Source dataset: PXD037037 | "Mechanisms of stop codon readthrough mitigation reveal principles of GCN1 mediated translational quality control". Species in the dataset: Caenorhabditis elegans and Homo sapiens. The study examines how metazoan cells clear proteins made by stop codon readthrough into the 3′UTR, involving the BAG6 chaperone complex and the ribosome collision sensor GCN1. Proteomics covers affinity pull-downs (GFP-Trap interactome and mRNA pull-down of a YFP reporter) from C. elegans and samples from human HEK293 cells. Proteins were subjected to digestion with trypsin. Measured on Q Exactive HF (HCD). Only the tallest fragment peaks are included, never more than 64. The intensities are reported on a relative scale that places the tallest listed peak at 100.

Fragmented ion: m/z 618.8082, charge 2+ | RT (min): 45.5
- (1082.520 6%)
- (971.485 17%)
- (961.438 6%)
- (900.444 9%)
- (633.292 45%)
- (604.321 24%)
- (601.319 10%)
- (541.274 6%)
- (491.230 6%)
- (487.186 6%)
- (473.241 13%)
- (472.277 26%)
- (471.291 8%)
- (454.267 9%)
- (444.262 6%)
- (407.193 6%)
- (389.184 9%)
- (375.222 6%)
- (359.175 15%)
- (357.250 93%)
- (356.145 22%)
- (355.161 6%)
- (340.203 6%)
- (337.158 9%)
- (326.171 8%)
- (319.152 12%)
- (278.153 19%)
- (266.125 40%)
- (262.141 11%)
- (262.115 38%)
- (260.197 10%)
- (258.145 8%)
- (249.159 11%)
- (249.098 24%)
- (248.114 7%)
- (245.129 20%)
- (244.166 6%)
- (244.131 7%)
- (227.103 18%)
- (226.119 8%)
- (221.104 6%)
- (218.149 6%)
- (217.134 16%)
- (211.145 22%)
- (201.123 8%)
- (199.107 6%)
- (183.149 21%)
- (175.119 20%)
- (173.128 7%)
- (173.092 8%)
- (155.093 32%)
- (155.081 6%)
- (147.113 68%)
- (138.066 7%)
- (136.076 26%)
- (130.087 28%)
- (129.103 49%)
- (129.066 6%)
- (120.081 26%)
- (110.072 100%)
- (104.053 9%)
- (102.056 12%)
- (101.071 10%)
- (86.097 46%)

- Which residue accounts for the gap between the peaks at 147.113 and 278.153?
  It works out to 131.040, which fits methionine (M) (residue mass 131.040).

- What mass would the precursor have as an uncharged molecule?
  1235.602 Da, calculated as (m/z − 1.00728) × 2.

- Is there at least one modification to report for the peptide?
  No, nothing to report.

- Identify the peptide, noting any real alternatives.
  HQAGPLPEEMK [0.99]

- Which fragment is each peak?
  86.097,immonium L/I
101.071,immonium Q
102.056,immonium E
104.053,immonium M
110.072,immonium H
129.066,internal AG
129.103,y1-H2O
130.087,y1-NH3
147.113,y1
155.081,internal GP
183.149,internal PL-CO
199.107,internal PE-CO
211.145,internal PL
226.119,internal AGP
227.103,internal PE
248.114,b2-H2O
249.098,b2-NH3
266.125,b2
278.153,y2
319.152,b3-H2O
337.158,b3
356.145,internal PEE
389.184,y3-H2O
407.193,y3
487.186,internal PEEM
491.230,b5
541.274,y10-H2O 2+
604.321,b6
633.292,y5
900.444,y8
971.485,y9
1082.520,y10-NH3